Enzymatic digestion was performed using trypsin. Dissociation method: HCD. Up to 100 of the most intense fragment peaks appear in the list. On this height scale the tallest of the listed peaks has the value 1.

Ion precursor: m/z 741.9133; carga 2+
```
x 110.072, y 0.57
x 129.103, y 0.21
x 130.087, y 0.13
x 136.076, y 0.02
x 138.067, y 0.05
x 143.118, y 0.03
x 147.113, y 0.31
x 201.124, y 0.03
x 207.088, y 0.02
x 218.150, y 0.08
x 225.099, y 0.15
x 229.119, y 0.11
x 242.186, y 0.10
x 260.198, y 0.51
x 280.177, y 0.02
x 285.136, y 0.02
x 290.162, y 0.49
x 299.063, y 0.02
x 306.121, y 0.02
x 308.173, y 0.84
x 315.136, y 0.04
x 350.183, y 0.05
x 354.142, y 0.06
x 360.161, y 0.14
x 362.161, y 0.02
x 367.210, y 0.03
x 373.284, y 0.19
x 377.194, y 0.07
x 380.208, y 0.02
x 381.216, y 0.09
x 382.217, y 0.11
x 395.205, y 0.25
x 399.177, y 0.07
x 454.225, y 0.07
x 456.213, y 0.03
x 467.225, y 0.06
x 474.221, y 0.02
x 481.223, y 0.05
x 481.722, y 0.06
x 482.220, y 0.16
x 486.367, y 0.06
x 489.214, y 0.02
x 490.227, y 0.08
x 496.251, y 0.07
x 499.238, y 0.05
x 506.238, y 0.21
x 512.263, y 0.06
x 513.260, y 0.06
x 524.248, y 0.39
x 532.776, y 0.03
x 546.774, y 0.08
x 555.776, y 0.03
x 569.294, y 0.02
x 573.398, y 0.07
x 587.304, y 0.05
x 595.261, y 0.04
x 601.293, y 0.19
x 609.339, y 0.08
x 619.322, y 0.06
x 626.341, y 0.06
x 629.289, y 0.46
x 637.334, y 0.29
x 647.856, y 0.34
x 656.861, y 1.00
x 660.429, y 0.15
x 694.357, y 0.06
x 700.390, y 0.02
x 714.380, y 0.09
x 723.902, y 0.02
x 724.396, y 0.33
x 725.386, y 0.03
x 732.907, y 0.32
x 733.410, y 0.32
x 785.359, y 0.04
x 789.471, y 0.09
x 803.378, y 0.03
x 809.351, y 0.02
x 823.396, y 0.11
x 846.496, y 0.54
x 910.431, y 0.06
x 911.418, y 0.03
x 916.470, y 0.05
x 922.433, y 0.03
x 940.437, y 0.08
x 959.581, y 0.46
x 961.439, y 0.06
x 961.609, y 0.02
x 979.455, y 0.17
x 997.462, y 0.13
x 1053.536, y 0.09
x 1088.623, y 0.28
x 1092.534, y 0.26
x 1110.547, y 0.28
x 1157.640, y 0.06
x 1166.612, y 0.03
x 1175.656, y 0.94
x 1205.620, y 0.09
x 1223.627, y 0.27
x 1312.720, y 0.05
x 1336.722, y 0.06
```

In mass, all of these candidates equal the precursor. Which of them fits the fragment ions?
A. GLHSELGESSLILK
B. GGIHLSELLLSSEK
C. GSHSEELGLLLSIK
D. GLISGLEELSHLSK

GLHSELGESSLILK, listed as A. Matched b and y ions per candidate: 26 for A, 4 for B, 8 for C and 4 for D.

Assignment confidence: 99%
Peak annotations:
  110.072 imm(H)
  129.103 y1-H2O
  130.087 y1-NH3
  143.118 a2
  147.113 y1
  201.124 int. SL
  207.088 int. HS-H2O
  225.099 int. HS
  242.186 y2-H2O
  260.198 y2
  280.177 a3
  290.162 b3-H2O
  308.173 b3
  354.142 int. HSE
  367.210 a4
  373.284 y3
  377.194 b4-H2O
  395.205 b4
  467.225 int. LHSE
  486.367 y4
  490.227 b10-H2O(2+)
  496.251 a5
  499.238 b10(2+)
  506.238 b5-H2O
  524.248 b5
  546.774 b11-H2O(2+)
  555.776 b11(2+)
  573.398 y5
  609.339 a6
  619.322 b6-H2O
  637.334 b6
  647.856 y12-H2O(2+)
  656.861 y12(2+)
  660.429 y6
  694.357 b7
  732.907 parent-H2O(2+)
  733.410 parent-H2O(2+) 13C
  789.471 y7
  823.396 b8
  846.496 y8
  910.431 b9
  959.581 y9
  979.455 b10-H2O
  997.462 b10
  1088.623 y10
  1092.534 b11-H2O
  1110.547 b11
  1157.640 y11-H2O
  1175.656 y11
  1205.620 b12-H2O
  1223.627 b12
  1312.720 y12
  1336.722 b13